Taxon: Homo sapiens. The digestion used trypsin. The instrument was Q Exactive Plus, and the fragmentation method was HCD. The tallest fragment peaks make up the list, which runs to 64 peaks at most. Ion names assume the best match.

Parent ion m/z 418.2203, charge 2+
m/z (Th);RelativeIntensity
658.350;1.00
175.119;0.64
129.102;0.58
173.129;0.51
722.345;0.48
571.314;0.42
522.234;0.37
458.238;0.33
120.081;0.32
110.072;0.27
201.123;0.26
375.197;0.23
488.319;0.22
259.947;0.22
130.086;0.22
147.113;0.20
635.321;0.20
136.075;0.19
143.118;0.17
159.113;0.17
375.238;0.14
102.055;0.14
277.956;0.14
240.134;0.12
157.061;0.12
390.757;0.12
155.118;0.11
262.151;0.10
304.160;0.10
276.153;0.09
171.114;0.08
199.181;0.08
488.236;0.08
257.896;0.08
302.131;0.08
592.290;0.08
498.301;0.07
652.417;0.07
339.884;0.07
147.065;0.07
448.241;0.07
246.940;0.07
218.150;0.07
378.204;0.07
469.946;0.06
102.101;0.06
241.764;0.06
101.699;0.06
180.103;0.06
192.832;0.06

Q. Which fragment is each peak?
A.
y1 +R	175.119
y2 +E	304.160
y3 +A	375.197
y4 +M(+15.99)	522.234
y5 +I	635.321
y6 +S	722.345
b2 +IS	201.123
y4-CH4SO	458.238
y6-CH4SO	658.350
a2	173.129
immonium E	102.055

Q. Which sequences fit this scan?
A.
1. ISIM(+15.99)AER (99%)